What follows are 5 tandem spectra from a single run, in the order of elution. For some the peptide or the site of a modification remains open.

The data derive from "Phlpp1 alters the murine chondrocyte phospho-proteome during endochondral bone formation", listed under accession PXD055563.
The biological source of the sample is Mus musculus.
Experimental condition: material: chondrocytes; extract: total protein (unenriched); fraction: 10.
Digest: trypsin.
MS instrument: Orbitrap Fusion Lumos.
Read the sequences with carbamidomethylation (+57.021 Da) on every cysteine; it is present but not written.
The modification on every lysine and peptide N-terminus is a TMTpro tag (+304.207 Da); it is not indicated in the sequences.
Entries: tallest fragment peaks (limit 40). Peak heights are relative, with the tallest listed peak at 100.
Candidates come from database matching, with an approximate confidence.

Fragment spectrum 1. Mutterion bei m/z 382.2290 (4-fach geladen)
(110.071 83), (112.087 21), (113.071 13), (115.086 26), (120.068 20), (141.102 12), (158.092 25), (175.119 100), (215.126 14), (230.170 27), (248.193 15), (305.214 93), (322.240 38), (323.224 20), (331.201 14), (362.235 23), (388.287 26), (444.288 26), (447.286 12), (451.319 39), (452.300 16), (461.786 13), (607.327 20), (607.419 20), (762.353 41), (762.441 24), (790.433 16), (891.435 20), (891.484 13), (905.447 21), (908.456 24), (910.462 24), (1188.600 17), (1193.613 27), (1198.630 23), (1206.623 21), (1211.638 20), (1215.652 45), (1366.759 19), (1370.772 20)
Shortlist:
1) RAEEEKR, leaning, 75%
2) anything else, doubtful, 25%
Fragment annotation:
(110.071 83) (n/a), (112.087 21) (R-NH3 immonium), (113.071 13) (n/a), (115.086 26) (n/a), (120.068 20) (n/a), (141.102 12) (n/a), (158.092 25) (y1-NH3), (175.119 100) (y1), (215.126 14) (n/a), (230.170 27) (n/a), (248.193 15) (n/a), (305.214 93) (cleaved tag), (322.240 38) (n/a), (323.224 20) (n/a), (331.201 14) (b3++), (362.235 23) (n/a), (388.287 26) (n/a), (444.288 26) (n/a), (447.286 12) (n/a), (451.319 39) (n/a), (452.300 16) (n/a), (461.786 13) (n/a), (607.327 20) (n/a), (607.419 20) (y2), (762.353 41) (n/a), (762.441 24) (a4), (790.433 16) (b4), (891.435 20) (n/a), (891.484 13) (n/a), (905.447 21) (n/a), (908.456 24) (n/a), (910.462 24) (n/a), (1188.600 17) (n/a), (1193.613 27) (n/a), (1198.630 23) (n/a), (1206.623 21) (n/a), (1211.638 20) (n/a), (1215.652 45) (n/a), (1366.759 19) (n/a), (1370.772 20) (n/a)

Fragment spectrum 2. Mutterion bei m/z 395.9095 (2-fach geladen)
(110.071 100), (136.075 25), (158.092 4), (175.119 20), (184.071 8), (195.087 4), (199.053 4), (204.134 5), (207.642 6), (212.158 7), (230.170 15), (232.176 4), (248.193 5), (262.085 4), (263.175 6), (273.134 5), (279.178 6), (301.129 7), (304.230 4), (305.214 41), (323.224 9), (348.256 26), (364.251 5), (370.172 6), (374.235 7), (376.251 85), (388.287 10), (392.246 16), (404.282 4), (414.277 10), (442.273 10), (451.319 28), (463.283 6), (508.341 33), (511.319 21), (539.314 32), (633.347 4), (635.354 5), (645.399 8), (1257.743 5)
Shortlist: unknown

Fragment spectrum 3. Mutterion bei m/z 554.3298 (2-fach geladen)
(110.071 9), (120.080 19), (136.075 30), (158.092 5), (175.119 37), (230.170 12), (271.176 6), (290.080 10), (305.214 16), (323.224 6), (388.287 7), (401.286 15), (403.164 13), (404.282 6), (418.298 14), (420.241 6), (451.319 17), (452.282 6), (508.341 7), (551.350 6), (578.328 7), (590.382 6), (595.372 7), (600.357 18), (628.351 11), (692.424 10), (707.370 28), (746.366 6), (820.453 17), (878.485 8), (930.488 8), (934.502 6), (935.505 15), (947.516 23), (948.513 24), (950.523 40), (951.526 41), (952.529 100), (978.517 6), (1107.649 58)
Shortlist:
1) AMAEILR, tentative, 50%
2) anything else, tentative, 50%
Fragment annotation:
(110.071 9) (n/a), (120.080 19) (n/a), (136.075 30) (n/a), (158.092 5) (y1-NH3), (175.119 37) (y1), (230.170 12) (n/a), (271.176 6) (y2-NH3), (290.080 10) (n/a), (305.214 16) (cleaved tag), (323.224 6) (n/a), (388.287 7) (n/a), (401.286 15) (y3), (403.164 13) (n/a), (404.282 6) (n/a), (418.298 14) (n/a), (420.241 6) (n/a), (451.319 17) (n/a), (452.282 6) (n/a), (508.341 7) (n/a), (551.350 6) (n/a), (578.328 7) (b3), (590.382 6) (n/a), (595.372 7) (n/a), (600.357 18) (n/a), (628.351 11) (n/a), (692.424 10) (n/a), (707.370 28) (b4), (746.366 6) (n/a), (820.453 17) (b5), (878.485 8) (n/a), (930.488 8) (n/a), (934.502 6) (n/a), (935.505 15) (n/a), (947.516 23) (n/a), (948.513 24) (n/a), (950.523 40) (n/a), (951.526 41) (n/a), (952.529 100) (n/a), (978.517 6) (n/a), (1107.649 58) (parent)

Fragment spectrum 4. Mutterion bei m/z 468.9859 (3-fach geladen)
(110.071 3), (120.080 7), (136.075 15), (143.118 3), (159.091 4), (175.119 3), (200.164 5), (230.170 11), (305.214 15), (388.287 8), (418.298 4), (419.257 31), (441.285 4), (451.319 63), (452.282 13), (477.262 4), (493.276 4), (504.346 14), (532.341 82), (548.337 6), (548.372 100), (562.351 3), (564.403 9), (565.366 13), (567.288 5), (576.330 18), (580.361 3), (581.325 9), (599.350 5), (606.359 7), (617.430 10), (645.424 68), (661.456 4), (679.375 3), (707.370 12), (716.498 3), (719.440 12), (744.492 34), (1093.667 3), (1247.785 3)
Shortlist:
1) NLIVIPK, fairly confident, 90%
Explained intensity: 68% | Bonds covered: 6 of 6
Fragment annotation:
(110.071 3) (n/a), (120.080 7) (n/a), (136.075 15) (n/a), (143.118 3) (n/a), (159.091 4) (n/a), (175.119 3) (n/a), (200.164 5) (n/a), (230.170 11) (n/a), (305.214 15) (cleaved tag), (388.287 8) (n/a), (418.298 4) (n/a), (419.257 31) (b1), (441.285 4) (n/a), (451.319 63) (y1), (452.282 13) (n/a), (477.262 4) (n/a), (493.276 4) (n/a), (504.346 14) (a2), (532.341 82) (b2), (548.337 6) (n/a), (548.372 100) (y2), (562.351 3) (n/a), (564.403 9) (n/a), (565.366 13) (n/a), (567.288 5) (n/a), (576.330 18) (n/a), (580.361 3) (n/a), (581.325 9) (n/a), (599.350 5) (n/a), (606.359 7) (n/a), (617.430 10) (a3), (645.424 68) (b3), (661.456 4) (y3), (679.375 3) (n/a), (707.370 12) (n/a), (716.498 3) (a4), (719.440 12) (n/a), (744.492 34) (b4), (1093.667 3) (n/a), (1247.785 3) (n/a)

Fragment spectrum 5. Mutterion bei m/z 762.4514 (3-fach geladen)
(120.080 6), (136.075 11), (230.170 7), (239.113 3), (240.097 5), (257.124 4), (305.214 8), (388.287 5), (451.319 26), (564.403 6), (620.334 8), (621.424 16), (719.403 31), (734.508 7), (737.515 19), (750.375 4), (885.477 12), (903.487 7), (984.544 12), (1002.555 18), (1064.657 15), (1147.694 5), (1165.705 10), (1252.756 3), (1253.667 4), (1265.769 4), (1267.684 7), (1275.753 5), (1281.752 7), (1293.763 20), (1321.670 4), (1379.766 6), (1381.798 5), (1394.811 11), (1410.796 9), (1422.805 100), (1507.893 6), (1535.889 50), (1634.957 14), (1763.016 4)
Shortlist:
1) WEVPSVYSSVILGIK, confident, 99%
Explained intensity: 33% | Bonds covered: 8 of 14 | Organism: Mus musculus
Fragment annotation:
(120.080 6) (n/a), (136.075 11) (Y immonium), (230.170 7) (n/a), (239.113 3) (n/a), (240.097 5) (n/a), (257.124 4) (n/a), (305.214 8) (cleaved tag), (388.287 5) (n/a), (451.319 26) (y1), (564.403 6) (y2), (620.334 8) (b2), (621.424 16) (y3), (719.403 31) (b3), (734.508 7) (y4), (737.515 19) (n/a), (750.375 4) (n/a), (885.477 12) (b5-H2O), (903.487 7) (b5), (984.544 12) (b6-H2O), (1002.555 18) (b6), (1064.657 15) (n/a), (1147.694 5) (n/a), (1165.705 10) (n/a), (1252.756 3) (n/a), (1253.667 4) (n/a), (1265.769 4) (y9-H2O), (1267.684 7) (n/a), (1275.753 5) (n/a), (1281.752 7) (n/a), (1293.763 20) (n/a), (1321.670 4) (b9-H2O), (1379.766 6) (n/a), (1381.798 5) (n/a), (1394.811 11) (n/a), (1410.796 9) (n/a), (1422.805 100) (n/a), (1507.893 6) (n/a), (1535.889 50) (n/a), (1634.957 14) (n/a), (1763.016 4) (n/a)